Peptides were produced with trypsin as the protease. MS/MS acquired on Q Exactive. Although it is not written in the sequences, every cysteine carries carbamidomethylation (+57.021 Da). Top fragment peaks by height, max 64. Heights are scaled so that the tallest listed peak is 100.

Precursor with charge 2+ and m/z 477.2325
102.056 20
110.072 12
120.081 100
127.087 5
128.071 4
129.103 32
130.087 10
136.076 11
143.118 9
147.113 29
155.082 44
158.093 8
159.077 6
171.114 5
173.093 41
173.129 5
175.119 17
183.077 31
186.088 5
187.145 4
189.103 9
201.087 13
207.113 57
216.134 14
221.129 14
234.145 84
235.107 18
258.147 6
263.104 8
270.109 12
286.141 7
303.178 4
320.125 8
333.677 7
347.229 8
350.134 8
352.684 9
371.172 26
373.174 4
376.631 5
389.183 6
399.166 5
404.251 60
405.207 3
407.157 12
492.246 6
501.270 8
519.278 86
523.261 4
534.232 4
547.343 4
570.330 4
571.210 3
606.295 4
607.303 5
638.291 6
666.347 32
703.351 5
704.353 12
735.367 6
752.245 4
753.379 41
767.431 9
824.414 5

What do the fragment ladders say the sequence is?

The neutral mass of the precursor (m/z 477.2325, 2+) is 952.450 Da.

Here is the y series, read from the C-terminus and starting from water plus a proton (19.018):
y1 147.113: +128.095 = K
y2 234.145: +87.032 = S
y3 347.229: +113.084 = L/I
y4 404.251: +57.022 = G
y5 519.278: +115.027 = D
y6 666.347: +147.069 = F
y7 753.379: +87.032 = S
y8 824.414: +71.035 = A
Going from the last y ion to the whole peptide (MH+): 129.04 = E

The peptide matched here is EASFDGISK; its mass is calculated as 952.450 Da. The mass differences alone cannot distinguish L from I.

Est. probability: 99%
Peak assignments: 102.056 a1, 120.081 imm. F, 129.103 y1-H2O, 130.087 y1-NH3, 143.118 internal-GI-CO, 147.113 y1, 159.077 internal-AS, 171.114 internal-GI, 173.093 a2, 183.077 b2-H2O, 201.087 b2, 207.113 internal-SF-CO, 216.134 y2-H2O, 234.145 y2, 235.107 internal-SF, 258.147 internal-GIS, 263.104 internal-FD, 270.109 b3-H2O, 286.141 internal-DGI, 320.125 internal-FDG, 333.677 y6++, 347.229 y3, 350.134 internal-SFD, 373.174 internal-DGIS, 404.251 y4, 407.157 internal-SFDG, 501.270 y5-H2O, 519.278 y5, 666.347 y6, 735.367 y7-H2O, 753.379 y7, 824.414 y8